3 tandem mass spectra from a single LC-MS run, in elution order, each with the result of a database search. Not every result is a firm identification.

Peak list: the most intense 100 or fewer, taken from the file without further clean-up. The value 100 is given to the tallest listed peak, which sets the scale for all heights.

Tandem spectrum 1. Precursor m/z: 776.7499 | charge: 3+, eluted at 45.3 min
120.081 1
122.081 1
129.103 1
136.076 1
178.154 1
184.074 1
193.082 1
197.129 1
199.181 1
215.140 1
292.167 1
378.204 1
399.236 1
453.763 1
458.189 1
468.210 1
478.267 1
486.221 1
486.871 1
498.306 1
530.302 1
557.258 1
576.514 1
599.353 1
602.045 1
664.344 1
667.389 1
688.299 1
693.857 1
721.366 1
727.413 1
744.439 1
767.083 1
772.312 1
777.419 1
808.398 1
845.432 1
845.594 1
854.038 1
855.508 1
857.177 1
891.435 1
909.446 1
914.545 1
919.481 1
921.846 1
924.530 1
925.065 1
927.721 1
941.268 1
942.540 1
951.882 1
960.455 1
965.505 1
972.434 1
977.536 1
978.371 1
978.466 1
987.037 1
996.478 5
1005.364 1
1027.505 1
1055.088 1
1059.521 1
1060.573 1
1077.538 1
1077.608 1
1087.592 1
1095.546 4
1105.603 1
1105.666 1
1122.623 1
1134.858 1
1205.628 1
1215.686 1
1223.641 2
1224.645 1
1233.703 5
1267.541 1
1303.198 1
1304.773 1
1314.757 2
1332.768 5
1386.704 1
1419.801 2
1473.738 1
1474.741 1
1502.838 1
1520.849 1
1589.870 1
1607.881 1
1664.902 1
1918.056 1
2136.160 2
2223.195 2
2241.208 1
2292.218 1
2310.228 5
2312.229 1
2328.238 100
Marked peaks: none
Putative IDs: none found

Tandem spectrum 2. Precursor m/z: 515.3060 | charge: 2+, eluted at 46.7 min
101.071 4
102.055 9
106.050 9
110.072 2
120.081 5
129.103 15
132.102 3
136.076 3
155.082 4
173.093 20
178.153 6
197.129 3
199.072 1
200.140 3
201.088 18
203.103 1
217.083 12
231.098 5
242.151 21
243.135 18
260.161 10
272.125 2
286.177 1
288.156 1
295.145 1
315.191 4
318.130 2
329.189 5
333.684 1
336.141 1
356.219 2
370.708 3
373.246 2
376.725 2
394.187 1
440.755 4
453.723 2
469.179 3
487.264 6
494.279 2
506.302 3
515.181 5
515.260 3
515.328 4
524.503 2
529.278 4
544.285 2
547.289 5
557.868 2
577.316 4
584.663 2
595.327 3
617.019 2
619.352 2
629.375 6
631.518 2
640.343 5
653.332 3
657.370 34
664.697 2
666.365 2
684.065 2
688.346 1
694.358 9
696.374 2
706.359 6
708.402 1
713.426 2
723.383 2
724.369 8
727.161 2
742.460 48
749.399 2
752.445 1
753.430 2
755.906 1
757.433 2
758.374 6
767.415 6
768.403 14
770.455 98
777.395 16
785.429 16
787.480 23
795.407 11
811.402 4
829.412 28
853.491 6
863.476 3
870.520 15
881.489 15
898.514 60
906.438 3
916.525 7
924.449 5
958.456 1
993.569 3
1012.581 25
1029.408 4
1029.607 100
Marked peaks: y1 +L = 132.102 | y2 +Q = 260.161 | y3 +L = 373.246 | b4 = 487.264 | b5 +G = 544.285 | b6 +L = 657.370 | b6++ = 329.189 | b7 +L = 770.455 | b8 +Q = 898.514 | y2-H2O = 242.151 | y2-NH3 = 243.135 | y3-NH3 = 356.219 | b6-NH3 = 640.343 | b7-H2O = 752.445 | b7-NH3 = 753.430 | b7-H2O++ = 376.725 | b8-NH3 = 881.489 | b8-H2O++ = 440.755 | a6 = 629.375 | a7 = 742.460 | a8 = 870.520 | precursor-H2O++ = 506.302 | precursor = 1029.607 | Q immonium = 101.071
Putative IDs: {"KRSDGLLQL": 0.90}
Elemental formula: C44H80N14O14
Protein match: Pleckstrin homology-like domain family A member 1 (PHLDA1, Q8WV24)
Order not fixed by the main ion series: K1-D4
Probable co-eluting peptide: AEAKFFTES (2+, m/z 515.25): y1 = 106.050 | b2 = 201.088 | b3 = 272.125 | y3 = 336.141 | b5 = 547.289 | b6 = 694.358 | y6 = 758.374 | b7 = 795.407 | y7 = 829.412 | b8 = 924.449 | y8 = 958.456

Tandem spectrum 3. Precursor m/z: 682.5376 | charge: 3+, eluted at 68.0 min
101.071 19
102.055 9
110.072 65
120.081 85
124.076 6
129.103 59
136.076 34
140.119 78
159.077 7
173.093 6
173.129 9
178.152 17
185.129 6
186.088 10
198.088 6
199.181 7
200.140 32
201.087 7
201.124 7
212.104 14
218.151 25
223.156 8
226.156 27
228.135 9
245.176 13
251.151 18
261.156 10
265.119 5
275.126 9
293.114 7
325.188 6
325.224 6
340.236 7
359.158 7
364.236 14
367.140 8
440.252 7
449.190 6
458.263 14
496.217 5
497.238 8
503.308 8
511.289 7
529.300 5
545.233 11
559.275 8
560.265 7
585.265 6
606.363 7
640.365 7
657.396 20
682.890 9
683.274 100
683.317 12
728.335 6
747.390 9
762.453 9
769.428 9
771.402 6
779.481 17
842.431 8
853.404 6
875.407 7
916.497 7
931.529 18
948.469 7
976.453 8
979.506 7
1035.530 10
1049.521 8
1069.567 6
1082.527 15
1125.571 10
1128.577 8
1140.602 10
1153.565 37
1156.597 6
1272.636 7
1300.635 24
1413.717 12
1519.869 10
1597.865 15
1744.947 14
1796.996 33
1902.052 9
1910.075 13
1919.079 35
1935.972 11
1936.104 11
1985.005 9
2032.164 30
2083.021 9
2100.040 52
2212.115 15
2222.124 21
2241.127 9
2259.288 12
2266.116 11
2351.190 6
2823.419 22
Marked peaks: none
Putative IDs: not identified

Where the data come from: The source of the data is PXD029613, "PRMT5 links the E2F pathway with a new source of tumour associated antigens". The material is from Homo sapiens. The sample: strain: HCT116; material: colon cancer cells. Enzyme: none (no digestion step). Measured on Orbitrap Fusion Lumos.